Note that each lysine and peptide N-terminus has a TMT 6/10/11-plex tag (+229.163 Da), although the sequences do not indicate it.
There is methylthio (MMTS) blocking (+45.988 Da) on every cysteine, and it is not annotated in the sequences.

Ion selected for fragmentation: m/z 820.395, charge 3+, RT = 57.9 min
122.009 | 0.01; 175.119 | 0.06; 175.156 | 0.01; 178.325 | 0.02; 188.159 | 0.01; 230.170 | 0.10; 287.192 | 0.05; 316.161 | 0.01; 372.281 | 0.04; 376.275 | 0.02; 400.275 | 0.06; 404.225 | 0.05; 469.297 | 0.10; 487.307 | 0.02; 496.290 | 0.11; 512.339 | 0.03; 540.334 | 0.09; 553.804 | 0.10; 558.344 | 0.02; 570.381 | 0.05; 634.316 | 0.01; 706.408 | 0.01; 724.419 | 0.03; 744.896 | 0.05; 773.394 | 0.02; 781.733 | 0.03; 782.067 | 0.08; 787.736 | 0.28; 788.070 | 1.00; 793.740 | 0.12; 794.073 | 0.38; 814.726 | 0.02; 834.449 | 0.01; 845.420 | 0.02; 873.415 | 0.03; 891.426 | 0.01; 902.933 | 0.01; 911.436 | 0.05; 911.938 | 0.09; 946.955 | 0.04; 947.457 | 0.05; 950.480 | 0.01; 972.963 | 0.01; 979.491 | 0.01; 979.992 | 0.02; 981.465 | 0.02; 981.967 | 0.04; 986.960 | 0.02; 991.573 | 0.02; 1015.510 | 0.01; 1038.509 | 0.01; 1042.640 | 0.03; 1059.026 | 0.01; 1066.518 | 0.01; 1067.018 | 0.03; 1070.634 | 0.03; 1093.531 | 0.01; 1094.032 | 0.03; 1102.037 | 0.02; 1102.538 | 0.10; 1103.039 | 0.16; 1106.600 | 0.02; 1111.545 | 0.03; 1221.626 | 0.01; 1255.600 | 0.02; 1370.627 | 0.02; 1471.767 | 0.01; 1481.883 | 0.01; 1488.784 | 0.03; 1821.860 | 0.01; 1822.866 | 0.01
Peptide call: GLS[Phospho]APSCPGLDDKTEASAR, probability 0.70 / GLSAPS[Phospho]CPGLDDKTEASAR, probability 0.25
Measured neutral mass: 2458.163 Da
Fragment matches (top candidate):
mz,ion
175.12,y1
230.17,cleaved tag
287.19,b1
316.16,y3-NH3
372.28,a2
400.28,b2
404.23,y4
469.30,b3-H3PO4
496.29,y7²⁺
540.33,b4-H3PO4
553.80,y8²⁺
634.32,y6
724.42,b6-H3PO4
744.90,y12²⁺
787.74,precursor-H3PO4³⁺
814.73,precursor-NH3³⁺
873.42,b7-H3PO4
911.44,y15²⁺
911.94,y15²⁺ M+1
946.96,y16²⁺
947.46,y16²⁺ M+1
979.49,b15-H3PO4²⁺
979.99,b15-H3PO4²⁺ M+1
981.47,y17-H3PO4²⁺
981.97,y17-H3PO4²⁺ M+1
991.57,y7
1106.60,y8
1221.63,y9
1255.60,b11-H3PO4
1370.63,b12-H3PO4
1471.77,y12-NH3
1488.78,y12
1821.86,y15
1822.87,y15 M+1

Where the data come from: The analysed material came from Mus musculus. Protease for the digest: trypsin. Acquisition instrument: Orbitrap Fusion Lumos.